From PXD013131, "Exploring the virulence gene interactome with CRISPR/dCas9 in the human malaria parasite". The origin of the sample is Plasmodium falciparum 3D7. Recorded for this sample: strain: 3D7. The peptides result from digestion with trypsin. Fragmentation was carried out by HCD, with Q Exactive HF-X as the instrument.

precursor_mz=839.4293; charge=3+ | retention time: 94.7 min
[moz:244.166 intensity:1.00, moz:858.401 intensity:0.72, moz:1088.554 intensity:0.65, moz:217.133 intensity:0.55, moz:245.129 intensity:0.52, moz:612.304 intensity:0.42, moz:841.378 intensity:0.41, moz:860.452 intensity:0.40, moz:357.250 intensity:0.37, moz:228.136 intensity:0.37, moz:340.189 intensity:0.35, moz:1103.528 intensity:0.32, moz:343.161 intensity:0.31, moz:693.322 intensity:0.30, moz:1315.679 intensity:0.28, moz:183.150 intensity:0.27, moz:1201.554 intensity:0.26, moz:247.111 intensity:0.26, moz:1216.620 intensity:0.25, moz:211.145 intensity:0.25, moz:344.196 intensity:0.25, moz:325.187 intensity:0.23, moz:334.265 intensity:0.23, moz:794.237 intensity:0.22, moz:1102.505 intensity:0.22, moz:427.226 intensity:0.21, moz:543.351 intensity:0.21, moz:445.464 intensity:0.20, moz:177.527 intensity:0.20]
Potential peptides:
1. VM[Oxidation]PLNTGEPFVVQDIDAMSVLPK [0.90]
Modifications: oxidation on M2
Chemical formula: C112H182N26O35S2
Calculated monoisotopic mass: 2515.2702 Da
Mass error: -1.7 ppm
Share of listed intensity explained: 70%
From protein: IMP1-like protein, putative (PF3D7_0730400, Q8IBF5)
Position in protein: 108-130
Order not fixed by the main ion series: V1-M2, P3-E8, P9-F10, D14-I15, D16-M18, S19-V20, P22-K23
Assigned peaks: 244.17 is y2 | 858.40 is b8 | 1088.55 is y10 | 217.13 is PF-CO internal | 245.13 is PF internal | 841.38 is b8-NH3 | 860.45 is y8 | 357.25 is y3 | 343.16 is VQD internal | 1315.68 is y12 | 183.15 is PL-CO internal | 247.11 is b2 | 1216.62 is y11 | 211.15 is PL internal | 344.20 is PFV internal | 325.19 is PLN internal | 1102.51 is b10 | 543.35 is y5